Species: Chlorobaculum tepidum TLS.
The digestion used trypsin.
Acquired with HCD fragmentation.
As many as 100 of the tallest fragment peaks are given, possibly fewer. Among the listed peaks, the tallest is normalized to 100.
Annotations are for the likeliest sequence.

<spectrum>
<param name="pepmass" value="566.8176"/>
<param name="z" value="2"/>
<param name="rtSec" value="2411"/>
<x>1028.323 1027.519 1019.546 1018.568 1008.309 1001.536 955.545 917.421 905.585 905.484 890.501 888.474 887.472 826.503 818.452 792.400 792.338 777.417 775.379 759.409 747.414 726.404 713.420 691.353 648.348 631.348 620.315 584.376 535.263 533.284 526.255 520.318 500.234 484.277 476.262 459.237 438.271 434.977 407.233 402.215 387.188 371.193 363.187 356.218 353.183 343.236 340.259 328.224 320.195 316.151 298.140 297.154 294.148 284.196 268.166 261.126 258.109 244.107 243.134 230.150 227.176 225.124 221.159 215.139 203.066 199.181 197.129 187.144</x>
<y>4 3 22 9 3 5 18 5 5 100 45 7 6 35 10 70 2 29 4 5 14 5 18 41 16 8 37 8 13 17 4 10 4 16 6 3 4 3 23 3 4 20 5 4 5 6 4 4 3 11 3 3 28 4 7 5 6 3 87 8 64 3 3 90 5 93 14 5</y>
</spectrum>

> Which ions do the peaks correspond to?
294.148 y2 +M[+15.9949]K
407.233 y3 +I
520.318 y4 +I
777.417 y6 +EQ
890.501 y7 +I
1019.546 y8 +E
243.134 b2 +IE
356.218 b3 +I
726.404 b6 +EQI
230.150 y2-CH4SO
343.236 y3-CH4SO
584.376 y5-CH4SO
631.348 y5-NH3
713.420 y6-CH4SO
759.409 y6-H2O
826.503 y7-CH4SO
955.545 y8-CH4SO
1001.536 y8-H2O
225.124 b2-H2O
215.139 a2
328.224 a3
353.183 int(IEQ-H2O)
371.193 int(IEQ)
484.277 int(IEQI)
500.234 int(EIEQ)

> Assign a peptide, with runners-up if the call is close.
IEIEQIIM[+15.9949]K (prob. 0.99)

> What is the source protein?
Polymerase/histidinol phosphatase N-terminal domain-containing protein (CT0328, Q8KFJ8), residues 129 to 137.